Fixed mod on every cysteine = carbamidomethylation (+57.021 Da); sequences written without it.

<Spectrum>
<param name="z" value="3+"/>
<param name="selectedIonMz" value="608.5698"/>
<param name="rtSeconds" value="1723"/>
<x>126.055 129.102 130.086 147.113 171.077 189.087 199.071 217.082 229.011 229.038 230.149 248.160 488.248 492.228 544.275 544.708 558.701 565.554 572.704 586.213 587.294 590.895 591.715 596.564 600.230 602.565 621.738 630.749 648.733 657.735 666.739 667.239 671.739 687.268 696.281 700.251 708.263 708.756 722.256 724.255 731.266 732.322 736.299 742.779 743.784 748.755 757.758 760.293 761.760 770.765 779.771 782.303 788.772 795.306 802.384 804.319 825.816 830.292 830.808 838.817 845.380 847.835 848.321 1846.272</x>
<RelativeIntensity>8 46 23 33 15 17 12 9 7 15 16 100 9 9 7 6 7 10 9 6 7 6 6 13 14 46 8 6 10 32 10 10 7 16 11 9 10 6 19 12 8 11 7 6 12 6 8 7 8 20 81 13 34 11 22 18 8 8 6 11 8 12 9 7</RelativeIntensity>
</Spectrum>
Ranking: {"ESSESTNTTIEDEDTK and a calcium ion in place of two protons (+37.947 Da), position not fixed by the fragments": "tentative, 40%"}
Precursor neutral mass: 1822.688 Da
Marked peaks:
| m/z | ion |
|---|---|
| 248.160 | y2 |
| 129.102 | y1-H2O |
| 602.565 | precursor-H2O³⁺ |
| 147.113 | y1 |
| 130.086 | y1-NH3 |
| 804.319 | y14²⁺ |
| 189.087 | a2 |
| 687.268 | y12-H2O²⁺ |
| 230.149 | y2-H2O |
| 847.835 | y15²⁺ |
| 199.071 | b2-H2O |
| 838.817 | y15-H2O²⁺ |
| 795.306 | y14-H2O²⁺ |
| 696.281 | y12²⁺ |
| 565.554 | y15³⁺ |
| 492.228 | y4 |
| 217.082 | b2 |

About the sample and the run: The origin of the sample is Homo sapiens. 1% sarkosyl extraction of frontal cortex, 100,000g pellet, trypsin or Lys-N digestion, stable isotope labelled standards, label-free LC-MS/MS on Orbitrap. Sample conditions: material: frontal cortex; clinical group: Alzheimer's disease. Cleavage enzyme: trypsin. MS/MS on Orbitrap Eclipse, fragmentation by HCD.